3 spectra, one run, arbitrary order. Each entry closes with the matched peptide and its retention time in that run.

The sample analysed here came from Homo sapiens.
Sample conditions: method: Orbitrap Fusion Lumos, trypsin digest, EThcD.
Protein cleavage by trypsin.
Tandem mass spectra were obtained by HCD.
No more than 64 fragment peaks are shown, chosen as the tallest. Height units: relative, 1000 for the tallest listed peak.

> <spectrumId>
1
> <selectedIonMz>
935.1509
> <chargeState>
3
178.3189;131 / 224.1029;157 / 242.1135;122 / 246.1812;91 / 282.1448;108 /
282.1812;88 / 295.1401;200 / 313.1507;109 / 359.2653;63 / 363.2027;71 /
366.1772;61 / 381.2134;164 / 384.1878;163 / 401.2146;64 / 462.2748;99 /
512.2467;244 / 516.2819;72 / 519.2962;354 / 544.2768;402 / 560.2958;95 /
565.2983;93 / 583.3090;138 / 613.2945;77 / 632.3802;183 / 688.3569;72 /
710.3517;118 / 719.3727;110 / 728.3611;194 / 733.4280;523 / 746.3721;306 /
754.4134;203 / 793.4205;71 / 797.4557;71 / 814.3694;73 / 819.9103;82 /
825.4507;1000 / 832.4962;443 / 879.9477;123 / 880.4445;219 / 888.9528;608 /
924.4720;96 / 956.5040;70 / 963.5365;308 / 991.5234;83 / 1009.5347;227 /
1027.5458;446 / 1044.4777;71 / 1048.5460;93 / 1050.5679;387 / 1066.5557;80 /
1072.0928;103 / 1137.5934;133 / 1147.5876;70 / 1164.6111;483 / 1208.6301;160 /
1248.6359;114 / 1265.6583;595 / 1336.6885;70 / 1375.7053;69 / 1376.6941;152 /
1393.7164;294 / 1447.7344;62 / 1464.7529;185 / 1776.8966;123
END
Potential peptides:
#1 TTPPSVYPLAPGSAAQTNSMVTLGCLVK (0.99)
Matched peaks: 224.1029 (internal PGS-H2O); 242.1135 (internal PGS); 246.1812 (y(2)); 282.1448 (b(3)-H2O); 282.1812 (internal PLA); 313.1507 (internal APGS); 359.2653 (y(3)); 381.2134 (internal PPSV); 384.1878 (internal PGSAA); 462.2748 (y(4)); 512.2467 (internal PGSAAQ); 519.2962 (y(5)); 544.2768 (internal PPSVY); 565.2983 (b(6)-H2O); 583.3090 (b(6)); 632.3802 (y(6)); 688.3569 (y(13)-H2O++); 728.3611 (b(7)-H2O); 733.4280 (y(7)); 746.3721 (b(7)); 832.4962 (y(8)); 879.9477 (y(18)-H2O++); 880.4445 (y(18)-NH3++); 888.9528 (y(18)++); 924.4720 (y(19)++); 956.5040 (b(9)); 963.5365 (y(9)); 1009.5347 (b(10)-H2O); 1027.5458 (b(10)); 1050.5679 (y(10)); 1147.5876 (y(11)-NH3); 1164.6111 (y(11)); 1248.6359 (y(12)-NH3); 1265.6583 (y(12)); 1375.7053 (y(13)-H2O); 1376.6941 (y(13)-NH3); 1393.7164 (y(13)); 1447.7344 (y(14)-NH3); 1464.7529 (y(14)); 1776.8966 (y(18))
Eluted at 129.6 min

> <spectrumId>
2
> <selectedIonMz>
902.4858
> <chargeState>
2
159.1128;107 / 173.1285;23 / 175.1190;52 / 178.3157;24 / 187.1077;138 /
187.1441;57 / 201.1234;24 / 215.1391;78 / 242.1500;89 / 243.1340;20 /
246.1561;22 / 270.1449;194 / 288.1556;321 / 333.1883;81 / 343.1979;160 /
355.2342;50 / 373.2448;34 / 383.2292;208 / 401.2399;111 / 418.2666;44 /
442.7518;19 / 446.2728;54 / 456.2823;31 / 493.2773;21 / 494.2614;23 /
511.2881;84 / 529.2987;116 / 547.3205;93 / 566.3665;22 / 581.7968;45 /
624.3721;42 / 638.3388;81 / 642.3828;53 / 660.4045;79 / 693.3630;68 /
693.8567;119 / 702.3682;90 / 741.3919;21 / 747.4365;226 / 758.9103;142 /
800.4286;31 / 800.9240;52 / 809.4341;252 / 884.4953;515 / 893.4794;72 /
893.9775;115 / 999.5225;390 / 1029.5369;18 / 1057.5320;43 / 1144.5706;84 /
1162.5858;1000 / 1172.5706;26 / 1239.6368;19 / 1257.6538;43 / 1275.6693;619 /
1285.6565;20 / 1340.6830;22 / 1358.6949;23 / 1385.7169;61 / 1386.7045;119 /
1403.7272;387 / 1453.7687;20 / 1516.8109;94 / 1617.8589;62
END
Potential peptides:
#1 SVTLQIYN(deam)HSLTLSAR (0.99)
Matched peaks: 159.1128 (a(2)); 173.1285 (internal VT-CO); 175.1190 (y(1)); 187.1077 (b(2)); 187.1441 (internal TL-CO); 201.1234 (internal VT); 215.1391 (internal TL); 242.1500 (internal LQ); 246.1561 (y(2)); 270.1449 (b(3)-H2O); 288.1556 (b(3)); 333.1883 (y(3)); 343.1979 (internal TLQ); 355.2342 (internal LQI); 373.2448 (a(4)); 383.2292 (b(4)-H2O); 401.2399 (b(4)); 442.7518 (y(8)++); 446.2728 (y(4)); 456.2823 (internal TLQI); 511.2881 (b(5)-H2O); 529.2987 (b(5)); 547.3205 (y(5)); 581.7968 (y(10)++); 624.3721 (b(6)-H2O); 638.3388 (y(11)++); 642.3828 (b(6)); 660.4045 (y(6)); 693.3630 (y(12)-H2O++); 693.8567 (y(12)-NH3++); 702.3682 (y(12)++); 747.4365 (y(7)); 758.9103 (y(13)++); 800.4286 (y(14)-H2O++); 800.9240 (y(14)-NH3++); 809.4341 (y(14)++); 884.4953 (y(8)); 893.4794 (precursor-H2O++); 893.9775 (precursor-NH3++); 999.5225 (y(9)); 1029.5369 (a(9)); 1057.5320 (b(9)); 1144.5706 (b(10)); 1162.5858 (y(10)); 1239.6368 (b(11)-H2O); 1257.6538 (b(11)); 1275.6693 (y(11)); 1340.6830 (b(12)-H2O); 1358.6949 (b(12)); 1385.7169 (y(12)-H2O); 1386.7045 (y(12)-NH3); 1403.7272 (y(12)); 1453.7687 (b(13)-H2O); 1516.8109 (y(13)); 1617.8589 (y(14))
Eluted at 81.1 min

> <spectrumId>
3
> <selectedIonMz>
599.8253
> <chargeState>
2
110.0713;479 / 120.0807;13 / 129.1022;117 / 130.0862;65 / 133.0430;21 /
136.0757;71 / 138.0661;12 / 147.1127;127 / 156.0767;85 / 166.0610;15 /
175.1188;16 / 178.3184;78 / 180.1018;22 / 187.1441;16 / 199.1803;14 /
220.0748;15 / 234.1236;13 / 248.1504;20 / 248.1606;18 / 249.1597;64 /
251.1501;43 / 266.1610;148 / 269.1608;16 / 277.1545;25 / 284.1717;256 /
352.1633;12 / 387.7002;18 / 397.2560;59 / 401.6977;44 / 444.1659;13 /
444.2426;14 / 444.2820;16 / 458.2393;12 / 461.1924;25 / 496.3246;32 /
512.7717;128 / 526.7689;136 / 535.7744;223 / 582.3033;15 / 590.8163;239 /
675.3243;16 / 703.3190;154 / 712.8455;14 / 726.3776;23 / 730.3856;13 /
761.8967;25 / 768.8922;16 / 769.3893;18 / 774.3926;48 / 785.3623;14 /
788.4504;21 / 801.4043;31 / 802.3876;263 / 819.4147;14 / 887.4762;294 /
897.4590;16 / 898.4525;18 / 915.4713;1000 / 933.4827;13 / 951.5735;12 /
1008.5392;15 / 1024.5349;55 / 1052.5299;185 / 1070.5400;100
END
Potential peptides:
#1 C(cam)SGRLEVLHK (0.99)
Matched peaks: 110.0713 (imm(H)); 129.1022 (y(1)-H2O); 130.0862 (y(1)-NH3); 133.0430 (a(1)); 147.1127 (y(1)); 220.0748 (a(2)); 251.1501 (internal LH); 266.1610 (y(2)-H2O); 284.1717 (y(2)); 352.1633 (b(6)++); 397.2560 (y(3)); 401.6977 (b(7)++); 444.1659 (b(4)-NH3); 458.2393 (b(8)++); 461.1924 (b(4)); 496.3246 (y(4)); 526.7689 (b(9)++); 590.8163 (precursor-H2O++); 675.3243 (a(6)); 703.3190 (b(6)); 774.3926 (a(7)); 785.3623 (b(7)-NH3); 802.3876 (b(7)); 887.4762 (a(8)); 897.4590 (b(8)-H2O); 898.4525 (b(8)-NH3); 915.4713 (b(8)); 951.5735 (y(8)); 1024.5349 (a(9)); 1052.5299 (b(9))
Eluted at 43.6 min